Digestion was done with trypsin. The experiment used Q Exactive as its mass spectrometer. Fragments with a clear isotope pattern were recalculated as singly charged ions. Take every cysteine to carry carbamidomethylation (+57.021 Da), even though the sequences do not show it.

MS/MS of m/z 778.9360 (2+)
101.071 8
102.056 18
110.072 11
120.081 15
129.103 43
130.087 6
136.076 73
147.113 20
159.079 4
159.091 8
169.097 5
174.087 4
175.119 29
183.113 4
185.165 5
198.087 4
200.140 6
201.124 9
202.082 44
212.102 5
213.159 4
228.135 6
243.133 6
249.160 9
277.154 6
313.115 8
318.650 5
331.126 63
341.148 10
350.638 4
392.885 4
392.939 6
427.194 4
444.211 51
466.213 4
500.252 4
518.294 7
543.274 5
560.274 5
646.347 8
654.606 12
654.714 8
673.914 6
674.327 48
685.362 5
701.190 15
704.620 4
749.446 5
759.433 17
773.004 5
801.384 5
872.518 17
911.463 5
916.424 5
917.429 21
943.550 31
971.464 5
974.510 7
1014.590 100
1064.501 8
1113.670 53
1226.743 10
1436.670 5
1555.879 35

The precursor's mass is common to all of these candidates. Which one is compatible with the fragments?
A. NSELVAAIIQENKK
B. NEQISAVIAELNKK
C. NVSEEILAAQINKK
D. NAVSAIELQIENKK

Best fit: A
Compare the matched b and y ions: 14 for A, 1 for B, 1 for C and 5 for D.

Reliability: 0.99
Annotated peaks: Imm-Q (101.071), Imm-E (102.056), y1-H2O (129.103), y1-NH3 (130.087), y1 (147.113), a2 (174.087), int(LV-CO) (185.165), b2 (202.082), int(LV) (213.159), int(EL) (243.133), b3-H2O (313.115), b3 (331.126), b4 (444.211), y4 (518.294), b5 (543.274), y5 (646.347), b7 (685.362), y6 (759.433), y7 (872.518), y8 (943.550), y9 (1014.590), y10 (1113.670), y11 (1226.743)